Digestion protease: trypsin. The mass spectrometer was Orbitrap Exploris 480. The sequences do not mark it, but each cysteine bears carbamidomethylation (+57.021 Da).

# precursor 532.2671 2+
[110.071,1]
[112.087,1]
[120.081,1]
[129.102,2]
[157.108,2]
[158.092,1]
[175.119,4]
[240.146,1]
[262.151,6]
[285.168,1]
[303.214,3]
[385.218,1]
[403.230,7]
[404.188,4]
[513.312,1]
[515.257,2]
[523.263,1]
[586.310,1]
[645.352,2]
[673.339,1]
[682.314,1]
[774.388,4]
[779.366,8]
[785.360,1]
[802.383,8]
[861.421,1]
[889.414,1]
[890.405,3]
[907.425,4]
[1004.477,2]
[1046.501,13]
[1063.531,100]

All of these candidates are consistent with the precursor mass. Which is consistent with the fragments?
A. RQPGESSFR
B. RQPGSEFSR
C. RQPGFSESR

C, i.e. RQPGFSESR. Tally of matched b and y ions: 6 for A, 8 for B and 10 for C.

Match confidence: 0.99
Labelled peaks: prec at 1063.531; y7 at 779.366; b7 at 802.383; y2 at 262.151; y1 at 175.119; y8 at 907.425; a7 at 774.388; y8-NH3 at 890.405; y1-H2O at 157.108; prec-H2O^2 at 523.263; b8 at 889.414; b7-NH3 at 785.360; b5 at 586.310; imm(R-NH3) at 112.087; b2 at 285.168; b6 at 673.339; a8 at 861.421; y6 at 682.314; imm(F) at 120.081; y1-NH3 at 158.092